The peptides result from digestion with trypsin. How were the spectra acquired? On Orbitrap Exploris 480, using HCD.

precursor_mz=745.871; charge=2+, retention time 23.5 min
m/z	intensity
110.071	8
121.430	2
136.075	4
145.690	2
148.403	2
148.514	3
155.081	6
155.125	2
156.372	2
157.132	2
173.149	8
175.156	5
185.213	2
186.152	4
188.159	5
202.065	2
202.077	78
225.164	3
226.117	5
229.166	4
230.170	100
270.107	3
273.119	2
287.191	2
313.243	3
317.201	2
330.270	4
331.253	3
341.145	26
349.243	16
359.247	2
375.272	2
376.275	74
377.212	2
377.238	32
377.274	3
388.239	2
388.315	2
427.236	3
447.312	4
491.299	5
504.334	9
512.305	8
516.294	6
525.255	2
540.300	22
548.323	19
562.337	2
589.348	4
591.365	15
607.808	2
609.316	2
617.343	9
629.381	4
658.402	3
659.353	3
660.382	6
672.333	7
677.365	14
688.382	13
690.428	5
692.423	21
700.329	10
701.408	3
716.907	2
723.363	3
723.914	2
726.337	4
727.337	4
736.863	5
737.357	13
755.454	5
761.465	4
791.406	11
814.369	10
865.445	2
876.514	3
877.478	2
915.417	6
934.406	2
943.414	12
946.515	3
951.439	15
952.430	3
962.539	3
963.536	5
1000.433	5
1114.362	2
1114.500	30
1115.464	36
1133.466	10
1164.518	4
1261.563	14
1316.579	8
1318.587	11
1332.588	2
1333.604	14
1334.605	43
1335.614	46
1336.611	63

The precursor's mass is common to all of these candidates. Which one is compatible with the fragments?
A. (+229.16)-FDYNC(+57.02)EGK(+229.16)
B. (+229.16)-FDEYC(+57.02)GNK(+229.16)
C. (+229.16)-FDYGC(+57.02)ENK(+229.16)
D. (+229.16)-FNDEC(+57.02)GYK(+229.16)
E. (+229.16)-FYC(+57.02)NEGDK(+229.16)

Option E. Matched b and y ions by option: 5 for A, 4 for B, 4 for C, 4 for D and 14 for E.

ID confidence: 0.99
Peaks accounted for: {"136.075": "immonium Y", "230.170": "intact tag", "349.243": "a1+", "359.247": "y1-NH3+", "376.275": "y1+", "377.238": "b1+", "491.299": "y2+", "512.305": "a2+", "540.300": "b2+", "548.323": "y3+", "659.353": "y4-H2O+", "672.333": "a3+", "677.365": "y4+", "700.329": "b3+", "736.863": "precursor-H2O++", "737.357": "precursor-NH3++", "791.406": "y5+", "814.369": "b4+", "915.417": "a5+", "934.406": "y6-NH3+", "943.414": "b5+", "951.439": "y6+", "1000.433": "b6+", "1114.500": "y7+", "1115.464": "b7+"}